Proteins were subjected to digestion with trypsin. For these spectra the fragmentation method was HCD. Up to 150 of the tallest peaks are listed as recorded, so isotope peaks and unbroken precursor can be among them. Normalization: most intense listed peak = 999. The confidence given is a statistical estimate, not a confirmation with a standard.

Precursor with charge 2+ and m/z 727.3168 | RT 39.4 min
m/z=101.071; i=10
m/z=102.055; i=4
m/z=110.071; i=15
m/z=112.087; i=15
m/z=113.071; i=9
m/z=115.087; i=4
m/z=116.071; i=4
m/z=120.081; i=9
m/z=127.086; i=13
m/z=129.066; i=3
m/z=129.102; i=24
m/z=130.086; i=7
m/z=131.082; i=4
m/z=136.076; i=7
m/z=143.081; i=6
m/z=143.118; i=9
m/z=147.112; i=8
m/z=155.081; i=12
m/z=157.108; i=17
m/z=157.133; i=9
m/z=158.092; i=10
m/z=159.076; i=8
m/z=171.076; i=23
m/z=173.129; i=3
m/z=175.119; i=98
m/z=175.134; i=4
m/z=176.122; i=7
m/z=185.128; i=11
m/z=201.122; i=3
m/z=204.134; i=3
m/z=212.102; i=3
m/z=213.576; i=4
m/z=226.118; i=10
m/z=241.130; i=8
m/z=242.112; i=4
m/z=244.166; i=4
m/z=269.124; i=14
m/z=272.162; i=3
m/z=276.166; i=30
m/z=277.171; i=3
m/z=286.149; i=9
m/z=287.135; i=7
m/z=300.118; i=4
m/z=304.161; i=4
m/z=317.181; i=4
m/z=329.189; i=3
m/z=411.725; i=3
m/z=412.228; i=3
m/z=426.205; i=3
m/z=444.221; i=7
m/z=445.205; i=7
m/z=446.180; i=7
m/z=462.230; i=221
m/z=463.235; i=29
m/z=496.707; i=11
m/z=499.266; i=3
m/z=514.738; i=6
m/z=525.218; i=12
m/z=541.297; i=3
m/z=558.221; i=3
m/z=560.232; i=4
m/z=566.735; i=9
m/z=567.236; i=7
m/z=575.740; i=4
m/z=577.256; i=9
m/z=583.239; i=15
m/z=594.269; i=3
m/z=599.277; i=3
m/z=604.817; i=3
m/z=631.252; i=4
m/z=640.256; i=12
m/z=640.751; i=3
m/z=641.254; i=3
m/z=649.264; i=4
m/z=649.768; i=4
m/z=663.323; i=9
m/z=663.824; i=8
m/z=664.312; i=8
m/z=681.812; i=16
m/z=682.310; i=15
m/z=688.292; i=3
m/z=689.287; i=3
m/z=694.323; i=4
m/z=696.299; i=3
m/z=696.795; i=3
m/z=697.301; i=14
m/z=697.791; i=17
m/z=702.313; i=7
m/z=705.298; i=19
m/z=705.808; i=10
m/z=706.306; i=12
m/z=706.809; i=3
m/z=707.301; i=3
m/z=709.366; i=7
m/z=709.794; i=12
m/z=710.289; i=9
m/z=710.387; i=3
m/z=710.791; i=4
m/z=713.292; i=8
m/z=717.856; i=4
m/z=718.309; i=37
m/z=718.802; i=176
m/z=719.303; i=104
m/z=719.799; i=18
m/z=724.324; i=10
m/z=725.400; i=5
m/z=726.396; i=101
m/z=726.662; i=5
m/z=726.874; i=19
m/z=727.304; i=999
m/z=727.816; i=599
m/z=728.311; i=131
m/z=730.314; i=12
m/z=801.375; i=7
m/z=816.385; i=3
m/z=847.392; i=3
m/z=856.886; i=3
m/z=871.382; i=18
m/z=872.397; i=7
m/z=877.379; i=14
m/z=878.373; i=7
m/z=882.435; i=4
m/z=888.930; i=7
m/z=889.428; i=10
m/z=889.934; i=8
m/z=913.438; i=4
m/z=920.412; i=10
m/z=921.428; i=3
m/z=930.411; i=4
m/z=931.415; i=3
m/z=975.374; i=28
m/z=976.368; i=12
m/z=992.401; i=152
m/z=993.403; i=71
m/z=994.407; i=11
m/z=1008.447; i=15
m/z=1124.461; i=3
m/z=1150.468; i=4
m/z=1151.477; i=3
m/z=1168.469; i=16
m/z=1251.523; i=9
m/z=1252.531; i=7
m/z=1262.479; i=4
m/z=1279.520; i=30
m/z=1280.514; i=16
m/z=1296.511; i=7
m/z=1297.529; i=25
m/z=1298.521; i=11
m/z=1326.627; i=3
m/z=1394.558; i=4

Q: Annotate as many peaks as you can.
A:
102.055 → imm. E
110.071 → imm. H
112.087 → imm. R-NH3
120.081 → imm. F
131.082 → internal GT-CO
157.108 → y1-H2O
158.092 → y1-NH3
159.076 → internal GT
175.119 → y1
176.122 → y1 13C
269.124 → b2-NH3
286.149 → b2
287.135 → y2-NH3
304.161 → y2
444.221 → y4-H2O
445.205 → y4-NH3
446.180 → b3
462.230 → y4
463.235 → y4 13C
496.707 → b7++
525.218 → b8++
560.232 → y5-NH3
566.735 → b9-H2O++
567.236 → b9-H2O++ 13C
575.740 → b9++
577.256 → y5
583.239 → b4
631.252 → b10-H2O++
640.256 → b10++
649.264 → y10++
649.768 → y10++ 13C
702.313 → a5
713.292 → b5-NH3
718.309 → precursor-H2O++
718.802 → precursor-NH3++
719.303 → precursor-NH3++ 13C
719.799 → precursor-NH3++ 13C2
724.324 → y6
730.314 → b5
871.382 → y7
877.379 → b6
975.374 → b7-NH3
992.401 → b7
993.403 → b7 13C
994.407 → b7 13C2
1008.447 → y8
1150.468 → b9
1151.477 → b9 13C
1168.469 → y9
1251.523 → a10
1252.531 → a10 13C
1262.479 → b10-NH3
1279.520 → b10
1280.514 → b10 13C
1297.529 → y10
1298.521 → y10 13C

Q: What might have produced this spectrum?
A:
#1 REC(+57.02)HFFN(+0.98)GTER (99%)

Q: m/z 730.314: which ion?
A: Peak m/z 730.314 -> b5: the first 5 residues (RECHF), charge 1+.

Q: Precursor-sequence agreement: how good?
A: Using the theoretical m/z of 727.3175, one obtains an error of -1.0 ppm.